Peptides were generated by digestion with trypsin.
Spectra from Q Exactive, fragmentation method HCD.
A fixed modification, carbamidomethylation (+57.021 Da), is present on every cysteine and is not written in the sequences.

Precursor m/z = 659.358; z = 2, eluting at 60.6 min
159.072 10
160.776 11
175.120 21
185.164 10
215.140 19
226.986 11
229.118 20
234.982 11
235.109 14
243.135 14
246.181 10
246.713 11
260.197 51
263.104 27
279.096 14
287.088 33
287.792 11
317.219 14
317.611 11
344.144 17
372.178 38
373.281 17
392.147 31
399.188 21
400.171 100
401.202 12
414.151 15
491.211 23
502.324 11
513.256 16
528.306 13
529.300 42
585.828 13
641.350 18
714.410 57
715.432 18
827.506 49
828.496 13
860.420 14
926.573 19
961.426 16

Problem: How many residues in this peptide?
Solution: Length: 12 residues.

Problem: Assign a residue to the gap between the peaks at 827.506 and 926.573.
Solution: The spacing comes out at 99.067. That corresponds to valine (V), residue mass 99.068.

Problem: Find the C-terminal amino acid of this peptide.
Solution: Lysine (K)

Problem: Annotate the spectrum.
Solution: 235.109 -> a2; 246.181 -> y2; 263.104 -> b2; 344.144 -> int DEV; 392.147 -> b3; 491.211 -> b4; 528.306 -> y10^2+; 529.300 -> y5; 585.828 -> y11^2+; 714.410 -> y7; 827.506 -> y8; 926.573 -> y9

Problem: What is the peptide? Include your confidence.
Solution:
1. FDEVIGKPEGVK: secure

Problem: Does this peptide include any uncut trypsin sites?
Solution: None.

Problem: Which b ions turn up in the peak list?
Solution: b2, b3 and b4.